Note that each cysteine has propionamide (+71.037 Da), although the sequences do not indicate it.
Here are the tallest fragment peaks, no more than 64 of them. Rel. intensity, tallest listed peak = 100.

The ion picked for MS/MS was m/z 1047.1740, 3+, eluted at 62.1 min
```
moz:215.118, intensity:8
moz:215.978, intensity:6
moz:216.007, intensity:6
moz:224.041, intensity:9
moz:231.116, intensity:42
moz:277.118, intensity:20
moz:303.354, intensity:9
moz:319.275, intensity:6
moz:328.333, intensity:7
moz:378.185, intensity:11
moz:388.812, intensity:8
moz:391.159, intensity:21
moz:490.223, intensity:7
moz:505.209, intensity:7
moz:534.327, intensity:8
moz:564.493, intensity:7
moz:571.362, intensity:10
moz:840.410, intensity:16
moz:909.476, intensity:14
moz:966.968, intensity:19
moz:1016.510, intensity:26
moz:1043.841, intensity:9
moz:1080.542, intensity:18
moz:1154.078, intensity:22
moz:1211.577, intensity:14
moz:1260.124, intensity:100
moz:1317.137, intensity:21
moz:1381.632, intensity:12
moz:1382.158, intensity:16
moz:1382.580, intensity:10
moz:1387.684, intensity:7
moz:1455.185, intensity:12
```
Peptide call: VMFENPDFQVDEESEEFRLLNPLVSR, 90%
Mods: none
Chemical formula: C139H211N35O46S
Calculated monoisotopic mass: 3138.4968 Da
Mass error: +1.1 ppm
Bond coverage: 12 of 25
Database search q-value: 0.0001
Protein: Nucleolar protein 10 (Nol10, Q5RJG1)
Residues: 487-512
Observed mass: 3138.500 Da
Order not shown by the fragments: V1-M2, E12-F17, R18-N21, P22-R26
Interpreted peaks:
mz,ion
231.116,b2
277.118,FE internal
378.185,b3
391.159,FEN internal
490.223,DFQV internal
534.327,y9++
571.362,y5
909.476,y15++
966.968,y16++
1016.510,y17++
1080.542,y18++
1154.078,y19++
1211.577,y20++
1260.124,y21++
1317.137,y22++
1381.632,b23-NH3++
1455.185,y24++

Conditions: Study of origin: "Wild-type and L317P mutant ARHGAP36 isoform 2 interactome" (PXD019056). The sample under study is from Mus musculus. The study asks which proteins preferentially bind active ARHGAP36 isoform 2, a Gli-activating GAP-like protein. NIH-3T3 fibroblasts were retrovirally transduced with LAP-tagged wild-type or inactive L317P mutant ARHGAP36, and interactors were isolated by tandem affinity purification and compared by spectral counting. Sample details: strain: NIH-3T3; material: fibroblast cells; treatment: retroviral transduction of ARHGAP36-LAP; time: 24 hours after transduction; medium: DMEM with 10% calf serum; extract: LAP tandem affinity purification (anti-GFP and S-protein beads), on-bead digest. The peptides result from digestion with trypsin.